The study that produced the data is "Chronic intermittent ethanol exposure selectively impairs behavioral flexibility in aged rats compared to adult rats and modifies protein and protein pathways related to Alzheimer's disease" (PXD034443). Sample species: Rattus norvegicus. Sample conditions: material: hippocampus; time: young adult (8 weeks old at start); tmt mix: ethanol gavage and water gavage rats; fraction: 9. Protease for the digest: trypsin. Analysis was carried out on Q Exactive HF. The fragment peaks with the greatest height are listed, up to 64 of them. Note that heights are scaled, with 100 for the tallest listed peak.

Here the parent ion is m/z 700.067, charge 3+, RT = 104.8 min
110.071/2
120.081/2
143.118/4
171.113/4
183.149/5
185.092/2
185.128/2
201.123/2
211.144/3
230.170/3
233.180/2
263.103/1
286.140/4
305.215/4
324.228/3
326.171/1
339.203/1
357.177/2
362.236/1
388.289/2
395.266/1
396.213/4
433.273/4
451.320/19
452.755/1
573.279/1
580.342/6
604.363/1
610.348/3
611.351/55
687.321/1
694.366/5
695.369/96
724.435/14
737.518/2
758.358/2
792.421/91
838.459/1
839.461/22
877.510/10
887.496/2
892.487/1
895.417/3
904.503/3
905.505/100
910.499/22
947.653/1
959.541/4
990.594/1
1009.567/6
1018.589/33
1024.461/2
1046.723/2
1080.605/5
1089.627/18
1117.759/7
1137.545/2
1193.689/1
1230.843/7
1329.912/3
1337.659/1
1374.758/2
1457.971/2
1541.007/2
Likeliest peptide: (+304.21)-GAFDPLLAVADIC(+57.02)K(+304.21)
Estimated confidence: 0.99
Formula: C83[13C]14H158N18[15N]4O26S | Intensity explained: 88% | Protein: Glutamate decarboxylase 2 (Gad2, Q05683) | Taxon: Rattus norvegicus | Observed mass: 2097.179 Da | Specificity: one end was not made by the enzyme
Fragment ions:
120.081: immonium F
143.118: internal AV-CO
171.113: internal AV
183.149: internal PL-CO
185.128: internal LA
211.144: internal PL
263.103: internal FD
286.140: internal VAD
305.215: whole tag
324.228: internal PLL
326.171: internal DPL
357.177: internal AVAD
362.236: b(1)
395.266: internal PLLA
433.273: b(2)
451.320: y(1)
580.342: b(3)
611.351: y(2)
695.369: b(4)
724.435: y(3)
792.421: b(5)
839.461: y(4)
877.510: a(6)
887.496: b(6)-H2O
892.487: y(5)-H2O
905.505: b(6)
910.499: y(5)
990.594: a(7)
1009.567: y(6)
1018.589: b(7)
1080.605: y(7)
1089.627: b(8)
1193.689: y(8)
1374.758: b(11)